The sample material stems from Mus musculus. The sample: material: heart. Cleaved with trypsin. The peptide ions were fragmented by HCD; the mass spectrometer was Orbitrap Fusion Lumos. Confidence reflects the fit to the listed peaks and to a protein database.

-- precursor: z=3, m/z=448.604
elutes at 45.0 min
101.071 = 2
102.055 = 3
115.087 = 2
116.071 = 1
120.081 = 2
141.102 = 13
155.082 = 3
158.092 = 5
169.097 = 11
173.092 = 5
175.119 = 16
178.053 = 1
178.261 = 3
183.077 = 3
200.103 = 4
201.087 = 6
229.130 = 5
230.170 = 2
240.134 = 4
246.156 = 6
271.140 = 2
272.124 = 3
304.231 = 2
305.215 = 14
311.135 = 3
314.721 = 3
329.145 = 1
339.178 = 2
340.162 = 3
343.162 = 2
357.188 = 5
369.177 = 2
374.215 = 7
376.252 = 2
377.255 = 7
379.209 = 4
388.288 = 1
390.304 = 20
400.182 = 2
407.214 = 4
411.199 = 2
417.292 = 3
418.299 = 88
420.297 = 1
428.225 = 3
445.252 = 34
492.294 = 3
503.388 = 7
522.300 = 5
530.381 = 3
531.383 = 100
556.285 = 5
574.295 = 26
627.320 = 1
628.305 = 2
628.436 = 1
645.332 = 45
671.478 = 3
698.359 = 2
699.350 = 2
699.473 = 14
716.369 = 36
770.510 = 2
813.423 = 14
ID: (tmtpro)-LLPAAEAQAR (0.99)
Modifications: a TMTpro tag on the N-terminus
Formula: C53[13C]7H103N15[15N]2O17
Calculated mass: 1342.7893 Da
Observed mass: 1342.790 Da
Labelled peaks: 175.119 -> y1; 246.156 -> y2; 374.215 -> y3; 445.252 -> y4; 574.295 -> y5; 645.332 -> y6; 716.369 -> y7; 813.423 -> y8; 407.214 -> y8^2+; 418.299 -> b1; 531.383 -> b2; 628.436 -> b3; 699.473 -> b4; 770.510 -> b5; 158.092 -> y1-NH3; 229.130 -> y2-NH3; 357.188 -> y3-NH3; 428.225 -> y4-NH3; 556.285 -> y5-H2O; 627.320 -> y6-H2O; 628.305 -> y6-NH3; 698.359 -> y7-H2O; 699.350 -> y7-NH3; 390.304 -> a1; 503.388 -> a2; 671.478 -> a4; 141.102 -> internal-PA-CO; 169.097 -> internal-PA; 173.092 -> internal-AE-CO; 183.077 -> internal-AE-H2O; 200.103 -> internal-AQ; 201.087 -> internal-AE; 240.134 -> internal-PAA; 271.140 -> internal-AQA; 272.124 -> internal-AAE; 311.135 -> internal-EAQ-H2O; 329.145 -> internal-EAQ; 343.162 -> internal-AAEA; 369.177 -> internal-PAAE; 400.182 -> internal-AEAQ; 101.071 -> Imm-Q; 102.055 -> Imm-E; 305.215 -> whole tag